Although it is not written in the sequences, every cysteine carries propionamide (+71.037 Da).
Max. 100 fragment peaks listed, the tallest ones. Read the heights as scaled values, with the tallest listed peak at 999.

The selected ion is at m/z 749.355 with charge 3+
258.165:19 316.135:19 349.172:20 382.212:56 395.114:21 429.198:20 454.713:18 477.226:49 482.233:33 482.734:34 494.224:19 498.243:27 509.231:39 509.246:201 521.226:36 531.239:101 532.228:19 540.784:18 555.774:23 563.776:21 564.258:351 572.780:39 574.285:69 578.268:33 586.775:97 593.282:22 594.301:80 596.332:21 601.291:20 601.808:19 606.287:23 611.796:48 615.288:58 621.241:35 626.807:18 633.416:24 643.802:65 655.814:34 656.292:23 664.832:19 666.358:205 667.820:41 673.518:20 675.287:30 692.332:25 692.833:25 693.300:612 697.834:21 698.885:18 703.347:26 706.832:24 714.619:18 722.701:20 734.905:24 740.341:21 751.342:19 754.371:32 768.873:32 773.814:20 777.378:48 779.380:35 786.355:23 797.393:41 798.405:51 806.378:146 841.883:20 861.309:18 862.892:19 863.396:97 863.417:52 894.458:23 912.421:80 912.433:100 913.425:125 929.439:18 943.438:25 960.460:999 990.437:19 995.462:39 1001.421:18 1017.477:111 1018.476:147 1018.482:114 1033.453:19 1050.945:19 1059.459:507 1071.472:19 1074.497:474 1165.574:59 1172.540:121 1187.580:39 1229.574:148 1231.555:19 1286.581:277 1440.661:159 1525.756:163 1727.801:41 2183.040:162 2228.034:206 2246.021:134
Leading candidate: TAIHTAAMDM[Oxidation]LGGPGIESQCR
Match confidence: 99%
Modified residues: oxidation on M10
Molecular formula: C91H152N28O32S3
Calculated monoisotopic mass: 2245.0290 Da
Intensity explained: 68%
Bond coverage: 13 of 20
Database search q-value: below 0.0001
Protein match: Hydroxysteroid dehydrogenase-like protein 2 (HSDL2, Q6YN16)
Location: 199-219
Neutral mass: 2245.043 Da
Peak annotations: 349.172 [y2], 477.226 [y3], 564.258 [y4], 693.300 [y5], 806.378 [y6], 863.396 [y7], 960.460 [y8], 1017.477 [y9], 509.246 [y9^2], 1074.497 [y10], 1187.580 [y11], 594.301 [y11^2], 667.820 [y12^2], 666.358 [b7], 797.393 [b8], 912.421 [b9], 1059.459 [b10], 1172.540 [b11], 586.775 [b11^2], 1229.574 [b12], 615.288 [b12^2], 1286.581 [b13], 643.802 [b13^2], 692.332 [b14^2], 1440.661 [b15], 777.378 [b16^2], 841.883 [b17^2], 675.287 [y5-18], 943.438 [y8-17], 779.380 [b8-18], 995.462 [b10-64], 521.226 [b10-18^2], 1165.574 [b12-64], 606.287 [b12-18^2], 692.833 [b14^2+i], 1018.482 [y9+i]

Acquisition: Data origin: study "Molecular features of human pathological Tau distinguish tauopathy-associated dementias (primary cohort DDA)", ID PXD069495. The analysed material came from Homo sapiens. Experimental condition: material: cerebral cortex; clinical group: chronic traumatic encephalopathy; extract: sarkosyl-insoluble fraction. Proteolytic enzyme: trypsin. Source instrument: timsTOF Pro.